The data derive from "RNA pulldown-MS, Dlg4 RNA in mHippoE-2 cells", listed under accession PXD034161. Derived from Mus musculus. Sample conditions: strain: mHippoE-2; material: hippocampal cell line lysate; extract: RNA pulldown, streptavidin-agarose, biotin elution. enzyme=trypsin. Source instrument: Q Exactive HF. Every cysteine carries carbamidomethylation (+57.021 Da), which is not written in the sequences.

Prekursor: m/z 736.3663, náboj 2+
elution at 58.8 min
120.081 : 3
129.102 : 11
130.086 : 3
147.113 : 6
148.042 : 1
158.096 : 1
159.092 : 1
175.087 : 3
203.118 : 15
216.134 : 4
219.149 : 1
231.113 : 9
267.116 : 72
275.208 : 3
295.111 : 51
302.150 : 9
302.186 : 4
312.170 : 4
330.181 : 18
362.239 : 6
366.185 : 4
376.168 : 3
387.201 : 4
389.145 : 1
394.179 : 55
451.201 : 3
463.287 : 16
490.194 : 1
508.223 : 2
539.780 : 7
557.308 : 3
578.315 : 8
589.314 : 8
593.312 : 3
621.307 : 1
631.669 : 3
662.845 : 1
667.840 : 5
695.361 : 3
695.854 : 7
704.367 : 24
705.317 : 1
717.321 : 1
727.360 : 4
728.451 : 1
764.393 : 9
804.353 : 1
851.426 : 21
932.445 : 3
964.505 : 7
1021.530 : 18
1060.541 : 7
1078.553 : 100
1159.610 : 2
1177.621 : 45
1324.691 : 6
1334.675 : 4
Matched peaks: y1 +K at 147.113 | y2 +K at 275.208 | y3 +S at 362.239 | y4 +T at 463.287 | y5 +D at 578.315 | y6 +W at 764.393 | y7 +S at 851.426 | y8 +L at 964.505 | y9 +G at 1021.530 | y10 +G at 1078.553 | y10^2 at 539.780 | y11 +V at 1177.621 | y11^2 at 589.314 | y12 +F at 1324.691 | y12^2 at 662.845 | b2 +M(ox)F at 295.111 | b3 +V at 394.179 | b4 +G at 451.201 | b5 +G at 508.223 | b6 +L at 621.307 | y1-H2O at 129.102 | y1-NH3 at 130.086 | y10-H2O at 1060.541 | y11-H2O at 1159.610 | b2-CH4SO at 231.113 | b3-CH4SO at 330.181 | b3-H2O at 376.168 | b4-CH4SO at 387.201 | b6-CH4SO at 557.308 | a2 at 267.116 | a3 at 366.185 | a6 at 593.312 | precursor-CH4SO^2 at 704.367 | precursor-H2O^2 at 727.360 | int(SK) at 216.134 | int(SWD) at 389.145 | int(SWDT) at 490.194 | immonium F at 120.081 | immonium W at 159.092
Match: M(ox)FVGGLSWDTSKK
ID confidence: 99%
Modifications: oxidation on M1
Precursor mass error: +0.2 ppm
Backbone bonds with an ion: 12 of 12
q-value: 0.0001
Protein match: Heterogeneous nuclear ribonucleoprotein A/B (Hnrnpab, Q99020)
Residues whose order the peaks leave open: none